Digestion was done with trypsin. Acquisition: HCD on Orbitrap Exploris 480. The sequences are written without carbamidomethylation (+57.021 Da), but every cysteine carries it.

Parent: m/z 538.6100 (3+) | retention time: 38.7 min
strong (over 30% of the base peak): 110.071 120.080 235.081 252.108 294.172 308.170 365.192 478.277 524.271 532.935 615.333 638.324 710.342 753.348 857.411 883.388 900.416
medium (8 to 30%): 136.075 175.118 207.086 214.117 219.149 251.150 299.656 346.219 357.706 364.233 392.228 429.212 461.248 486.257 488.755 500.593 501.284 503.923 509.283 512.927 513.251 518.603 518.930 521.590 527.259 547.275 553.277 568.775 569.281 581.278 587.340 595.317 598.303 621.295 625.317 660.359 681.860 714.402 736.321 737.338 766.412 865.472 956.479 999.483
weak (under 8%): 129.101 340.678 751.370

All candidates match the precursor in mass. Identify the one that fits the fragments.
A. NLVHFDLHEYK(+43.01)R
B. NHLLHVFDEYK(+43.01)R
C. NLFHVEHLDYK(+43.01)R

B = NHLLHVFDEYK(+43.01)R. Ion matches (b and y): 6 for A, 19 for B and 4 for C.

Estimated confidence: probable, 90%
Fragment assignments: 175.118 -> y1, 346.219 -> y2, 509.283 -> y3, 638.324 -> y4, 753.348 -> y5, 900.416 -> y6, 999.483 -> y7, 568.775 -> y8²⁺, 625.317 -> y9²⁺, 681.860 -> y10²⁺, 500.593 -> y11³⁺, 252.108 -> b2, 365.192 -> b3, 478.277 -> b4, 615.333 -> b5, 308.170 -> b5²⁺, 714.402 -> b6, 357.706 -> b6²⁺, 488.755 -> b8²⁺, 553.277 -> b9²⁺, 621.295 -> y4-NH3, 736.321 -> y5-NH3, 883.388 -> y6-NH3, 235.081 -> b2-NH3, 461.248 -> b4-NH3, 598.303 -> b5-NH3, 299.656 -> b5-NH3²⁺, 587.340 -> a5, 532.935 -> prec-NH3³⁺, 251.150 -> int. HL, 364.233 -> int. HLL, 110.071 -> H immonium, 120.080 -> F immonium, 136.075 -> Y immonium, 569.281 -> y8²⁺ iso1